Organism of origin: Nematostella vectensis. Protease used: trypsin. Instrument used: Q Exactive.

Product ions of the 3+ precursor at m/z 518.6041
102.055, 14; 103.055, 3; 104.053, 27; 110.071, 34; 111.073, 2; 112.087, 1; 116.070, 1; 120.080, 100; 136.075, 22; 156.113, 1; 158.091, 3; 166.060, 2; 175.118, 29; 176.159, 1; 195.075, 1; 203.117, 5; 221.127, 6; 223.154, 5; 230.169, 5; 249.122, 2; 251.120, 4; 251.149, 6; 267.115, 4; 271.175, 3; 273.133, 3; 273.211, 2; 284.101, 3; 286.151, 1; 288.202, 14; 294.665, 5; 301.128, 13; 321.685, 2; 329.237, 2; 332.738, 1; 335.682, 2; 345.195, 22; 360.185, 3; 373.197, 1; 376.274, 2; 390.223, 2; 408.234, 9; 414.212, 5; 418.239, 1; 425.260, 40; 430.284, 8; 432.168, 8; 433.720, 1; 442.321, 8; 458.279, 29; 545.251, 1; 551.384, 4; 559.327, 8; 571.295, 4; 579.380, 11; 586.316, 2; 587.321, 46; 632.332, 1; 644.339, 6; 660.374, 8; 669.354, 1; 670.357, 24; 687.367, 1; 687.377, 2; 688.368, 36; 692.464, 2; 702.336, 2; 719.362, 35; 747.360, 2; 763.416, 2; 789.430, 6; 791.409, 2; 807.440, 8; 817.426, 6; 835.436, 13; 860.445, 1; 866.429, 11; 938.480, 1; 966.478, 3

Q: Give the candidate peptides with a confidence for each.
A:
1) (tmt)-DLETFMYHLR (almost certain, 99%)

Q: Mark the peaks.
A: [(175.118, "y(1)"), (288.202, "y(2)"), (425.260, "y(3)"), (294.665, "y(4)++"), (719.362, "y(5)"), (360.185, "y(5)++"), (866.429, "y(6)"), (433.720, "y(6)++"), (345.195, "b(1)"), (458.279, "b(2)"), (587.321, "b(3)"), (688.368, "b(4)"), (835.436, "b(5)"), (966.478, "b(6)"), (158.091, "y(1)-NH3"), (271.175, "y(2)-NH3"), (408.234, "y(3)-NH3"), (571.295, "y(4)-NH3"), (286.151, "y(4)-NH3++"), (702.336, "y(5)-NH3"), (670.357, "b(4)-H2O"), (817.426, "b(5)-H2O"), (430.284, "a(2)"), (559.327, "a(3)"), (660.374, "a(4)"), (807.440, "a(5)"), (938.480, "a(6)"), (221.127, "internal TF-CO"), (223.154, "internal HL-CO"), (249.122, "internal TF"), (251.149, "internal HL"), (273.133, "internal YH-CO"), (301.128, "internal YH"), (414.212, "internal YHL"), (432.168, "internal MYH"), (545.251, "internal MYHL"), (102.055, "imm(E)"), (104.053, "imm(M)"), (110.071, "imm(H)"), (112.087, "imm(R-NH3)"), (120.080, "imm(F)"), (136.075, "imm(Y)"), (230.169, "whole tag"), (111.073, "imm(H) iso1")]

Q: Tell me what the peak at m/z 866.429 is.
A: m/z 866.429 = y(6); the last 6 residues (FMYHLR), charge 1+.

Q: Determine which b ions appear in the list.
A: b1, b2, b3, b4, b5 and b6.

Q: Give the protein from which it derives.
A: Solute carrier family 12 member 9 (NEMVEDRAFT_v1g246035, A7SLI2), residues 714 to 723.

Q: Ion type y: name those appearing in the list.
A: y1, y2, y3, y4, y5 and y6.